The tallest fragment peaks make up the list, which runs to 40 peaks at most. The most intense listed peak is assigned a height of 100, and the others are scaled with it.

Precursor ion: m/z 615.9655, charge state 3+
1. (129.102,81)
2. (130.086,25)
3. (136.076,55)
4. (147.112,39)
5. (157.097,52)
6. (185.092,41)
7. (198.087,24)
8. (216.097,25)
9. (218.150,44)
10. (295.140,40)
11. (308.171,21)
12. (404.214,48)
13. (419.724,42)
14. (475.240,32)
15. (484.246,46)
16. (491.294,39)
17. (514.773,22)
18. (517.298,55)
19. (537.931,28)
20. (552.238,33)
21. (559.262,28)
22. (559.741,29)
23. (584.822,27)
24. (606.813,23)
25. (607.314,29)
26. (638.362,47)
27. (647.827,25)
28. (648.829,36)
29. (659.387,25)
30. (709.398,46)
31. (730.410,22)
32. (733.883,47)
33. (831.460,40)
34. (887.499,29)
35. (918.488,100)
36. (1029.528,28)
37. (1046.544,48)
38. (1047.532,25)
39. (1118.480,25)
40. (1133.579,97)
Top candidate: VAHEDPM(ox)YDIIRENK
Estimated confidence: 90%
Chemical formula: C79H124N22O27S | Bond coverage: 6 of 14 | From protein: Retinitis pigmentosa 9 protein homolog (rp9, P97762) | Order not fixed by the main ion series: V1-A2, E4-D5, P6-Y8, D9-I10, I11-N14
Marked peaks: 129.102 -> y1-H2O | 130.086 -> y1-NH3 | 136.076 -> immonium Y | 147.112 -> y1 | 308.171 -> b3 | 552.238 -> b5 | 559.262 -> y13+++ | 647.827 -> y10++ | 659.387 -> y5 | 887.499 -> y7

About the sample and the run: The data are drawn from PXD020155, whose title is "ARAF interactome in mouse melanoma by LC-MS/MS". Derived from Mus musculus. Proteolysis: trypsin. Instrument: Q Exactive HF-X; fragmentation: HCD.